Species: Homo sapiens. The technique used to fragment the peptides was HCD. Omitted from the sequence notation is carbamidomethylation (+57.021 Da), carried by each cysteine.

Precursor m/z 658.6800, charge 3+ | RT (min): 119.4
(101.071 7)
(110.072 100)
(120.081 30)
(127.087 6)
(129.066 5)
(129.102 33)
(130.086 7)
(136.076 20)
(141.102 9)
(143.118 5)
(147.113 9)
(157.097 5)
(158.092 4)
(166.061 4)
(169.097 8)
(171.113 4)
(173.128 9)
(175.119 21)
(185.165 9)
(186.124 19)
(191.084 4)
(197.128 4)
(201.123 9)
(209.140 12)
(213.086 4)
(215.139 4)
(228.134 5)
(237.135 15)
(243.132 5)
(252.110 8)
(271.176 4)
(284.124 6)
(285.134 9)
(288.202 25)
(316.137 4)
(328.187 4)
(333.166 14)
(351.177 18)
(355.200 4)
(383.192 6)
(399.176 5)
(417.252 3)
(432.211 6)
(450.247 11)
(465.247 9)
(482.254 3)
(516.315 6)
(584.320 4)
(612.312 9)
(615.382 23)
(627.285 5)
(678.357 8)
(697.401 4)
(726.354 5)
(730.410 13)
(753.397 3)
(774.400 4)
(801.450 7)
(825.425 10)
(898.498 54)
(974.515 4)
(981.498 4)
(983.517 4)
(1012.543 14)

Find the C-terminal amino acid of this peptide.
R (arginine).

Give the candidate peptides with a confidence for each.
NVHVIDFHNPADVVEIR
Chance of being right: 0.99

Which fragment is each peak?
110.072 -> imm. H; 898.498 -> y(8); 120.081 -> imm. F; 288.202 -> y(2); 615.382 -> y(5); 175.119 -> y(1); 186.124 -> a(2); 351.177 -> b(3); 237.135 -> int. VH; 1012.543 -> y(9); 333.166 -> b(3)-H2O; 730.410 -> y(6); 209.140 -> int. VH-CO; 450.247 -> b(4); 825.425 -> b(7); 141.102 -> int. PA-CO; 285.134 -> int. FH; 465.247 -> int. HVID; 678.357 -> b(6); 169.097 -> int. PA; 252.110 -> int. HN; 801.450 -> y(7); 284.124 -> int. PAD; 516.315 -> y(4); 383.192 -> int. PADV; 399.176 -> int. FHN; 243.132 -> int. EI; 215.139 -> int. EI-CO; 158.092 -> y(1)-NH3; 328.187 -> int. VID; 271.176 -> y(2)-NH3

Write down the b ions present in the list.
b3, b4, b6 and b7.

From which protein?
Peptidyl-prolyl cis-trans isomerase FKBP10 (FKBP10, Q96AY3), residues 367 to 383.